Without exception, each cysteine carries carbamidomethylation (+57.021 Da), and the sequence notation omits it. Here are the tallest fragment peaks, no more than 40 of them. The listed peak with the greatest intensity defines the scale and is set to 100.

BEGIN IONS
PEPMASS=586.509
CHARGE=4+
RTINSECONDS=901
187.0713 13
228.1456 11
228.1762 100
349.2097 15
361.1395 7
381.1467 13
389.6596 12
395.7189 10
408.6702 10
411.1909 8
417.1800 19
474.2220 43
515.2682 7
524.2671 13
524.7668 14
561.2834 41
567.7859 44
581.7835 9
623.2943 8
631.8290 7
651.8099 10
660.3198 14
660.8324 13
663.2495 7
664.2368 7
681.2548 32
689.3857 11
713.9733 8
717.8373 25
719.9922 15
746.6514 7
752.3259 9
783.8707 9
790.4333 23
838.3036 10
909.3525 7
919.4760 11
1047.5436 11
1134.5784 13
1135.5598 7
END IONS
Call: AN[+0.9840]GEHNGPMDGQSGAETKPDTTK
Probability correct: 90%
Other contenders: ANGEHN[+0.9840]GPMDGQSGAETKPDTTK [5%]
Localization is not certain.
Chemical formula: C93H147N29O40S
Calculated mass: 2342.0081 Da
Share of listed intensity explained: 55%
Cleavages seen: 12 of 22
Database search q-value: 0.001
Source protein: Heat shock 70 kDa protein 4L (HSPA4L, A0A9L0R8B3)
Location: 905-927
Species: Equus caballus
Precursor neutral mass: 2342.007 Da
Fragment annotation, taking the likeliest candidate: 187.0713 (b2+) | 349.2097 (y3+) | 381.1467 (b8-NH3++) | 389.6596 (b8++) | 395.7189 (y7++) | 515.2682 (y10-H2O++) | 524.2671 (y10++) | 524.7668 (y10++ 13C) | 561.2834 (y5+) | 567.7859 (y11++) | 623.2943 (y12-NH3++) | 651.8099 (y13-NH3++) | 660.3198 (y13++) | 663.2495 (b7-H2O+) | 664.2368 (b7-NH3+) | 681.2548 (b7+) | 689.3857 (y6+) | 717.8373 (y14++) | 790.4333 (y7+) | 909.3525 (b9+) | 919.4760 (y8+) | 1047.5436 (y10+) | 1134.5784 (y11+)

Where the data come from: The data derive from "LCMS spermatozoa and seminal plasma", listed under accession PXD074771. The sample derives from Equus caballus. Cleavage enzyme: trypsin. Instrument = Q Exactive HF; fragmentation = HCD.